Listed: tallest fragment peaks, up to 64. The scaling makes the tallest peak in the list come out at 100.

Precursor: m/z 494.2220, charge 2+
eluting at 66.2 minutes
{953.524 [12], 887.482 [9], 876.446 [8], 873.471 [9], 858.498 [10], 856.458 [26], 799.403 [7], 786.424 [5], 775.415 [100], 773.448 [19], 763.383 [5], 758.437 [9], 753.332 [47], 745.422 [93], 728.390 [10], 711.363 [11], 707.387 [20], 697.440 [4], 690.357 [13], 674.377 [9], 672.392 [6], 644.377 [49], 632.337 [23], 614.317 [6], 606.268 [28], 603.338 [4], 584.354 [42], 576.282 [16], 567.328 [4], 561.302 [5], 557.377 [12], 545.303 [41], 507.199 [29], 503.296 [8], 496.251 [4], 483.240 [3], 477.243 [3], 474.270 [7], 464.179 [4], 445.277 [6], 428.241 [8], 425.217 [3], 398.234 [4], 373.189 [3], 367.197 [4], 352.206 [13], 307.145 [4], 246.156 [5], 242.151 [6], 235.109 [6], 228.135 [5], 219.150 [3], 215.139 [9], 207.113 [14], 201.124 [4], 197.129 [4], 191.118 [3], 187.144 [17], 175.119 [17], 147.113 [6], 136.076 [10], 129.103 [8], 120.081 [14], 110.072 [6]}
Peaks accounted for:
- 120.081: imm F
- 175.119: y1
- 207.113: a2
- 235.109: b2
- 507.199: y4
- 606.268: y5
- 753.332: y6
Sequence: SFFVGC(cam)DR
Conf.: 99%
Elemental formula: C43H62N12O13S
Calculated mass: 986.4280 Da
Error: +1.5 ppm
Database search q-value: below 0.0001
Species: Toxoplasma gondii
Precursor neutral mass: 986.429 Da
Order taken from the database: S1-F2, G5-D7

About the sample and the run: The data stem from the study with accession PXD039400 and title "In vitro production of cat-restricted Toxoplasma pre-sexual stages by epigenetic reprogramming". Organisms in this study: Homo sapiens and Toxoplasma gondii RH. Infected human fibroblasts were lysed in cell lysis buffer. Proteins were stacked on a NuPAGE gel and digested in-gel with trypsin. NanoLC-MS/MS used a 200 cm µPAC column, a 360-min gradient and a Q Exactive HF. Sample details: strain: RH AP2XII-1 mAID / AP2XI-2 mAID; material: infected human foreskin fibroblast cells; genotype: AP2XII-1 and AP2XI-2 conditional double knockdown (auxin-inducible degron); treatment: indole-3-acetic acid (AP2 depletion); time: 48 h; medium: DMEM with 10% fetal bovine serum. Proteolysis was carried out with trypsin. Data acquired on Q Exactive HF.